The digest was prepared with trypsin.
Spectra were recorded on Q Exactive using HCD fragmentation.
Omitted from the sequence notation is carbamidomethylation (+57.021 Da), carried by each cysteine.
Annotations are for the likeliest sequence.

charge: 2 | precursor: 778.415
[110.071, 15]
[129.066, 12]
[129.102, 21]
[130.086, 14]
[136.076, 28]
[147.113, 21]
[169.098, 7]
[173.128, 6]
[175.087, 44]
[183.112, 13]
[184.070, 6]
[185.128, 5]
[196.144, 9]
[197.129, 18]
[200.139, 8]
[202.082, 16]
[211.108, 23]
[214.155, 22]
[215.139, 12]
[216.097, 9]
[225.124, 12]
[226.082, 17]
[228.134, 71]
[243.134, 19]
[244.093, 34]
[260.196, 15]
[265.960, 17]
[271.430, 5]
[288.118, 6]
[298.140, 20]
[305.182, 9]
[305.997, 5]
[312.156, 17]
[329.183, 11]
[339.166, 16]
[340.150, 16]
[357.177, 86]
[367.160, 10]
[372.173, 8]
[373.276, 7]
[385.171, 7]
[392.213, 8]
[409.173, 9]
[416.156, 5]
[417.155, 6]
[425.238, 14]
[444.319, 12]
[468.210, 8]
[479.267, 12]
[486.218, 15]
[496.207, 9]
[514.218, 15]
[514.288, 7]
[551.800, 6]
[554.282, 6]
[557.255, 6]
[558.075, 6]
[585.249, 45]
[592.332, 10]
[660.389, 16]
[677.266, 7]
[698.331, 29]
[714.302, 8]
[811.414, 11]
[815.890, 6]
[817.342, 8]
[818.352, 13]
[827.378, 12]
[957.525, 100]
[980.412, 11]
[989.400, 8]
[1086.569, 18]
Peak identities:
m/z 147.11: y1 +K
m/z 260.20: y2 +L
m/z 444.32: y4 +AI
m/z 660.39: y6 +SE
m/z 957.53: y9 +PAE
m/z 479.27: y9++
m/z 1086.57: y10 +E
m/z 228.13: b2 +IN
m/z 357.18: b3 +E
m/z 129.10: y1-H2O
m/z 130.09: y1-NH3
m/z 211.11: b2-NH3
m/z 339.17: b3-H2O
m/z 340.15: b3-NH3
m/z 200.14: a2
m/z 329.18: a3
m/z 288.12: int(AES)
m/z 298.14: int(EPA)
m/z 372.17: int(ELE)
m/z 385.17: int(PAES)
m/z 486.22: int(NELE)
m/z 514.22: int(PAESE)
m/z 585.25: int(PAESEA)
Top hit: INELEPAESEAILK (very high, 99%)
Bond coverage: 8 of 13
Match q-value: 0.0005
Order taken from the database: I1-N2, P6-E8, S9-E10, A11-I12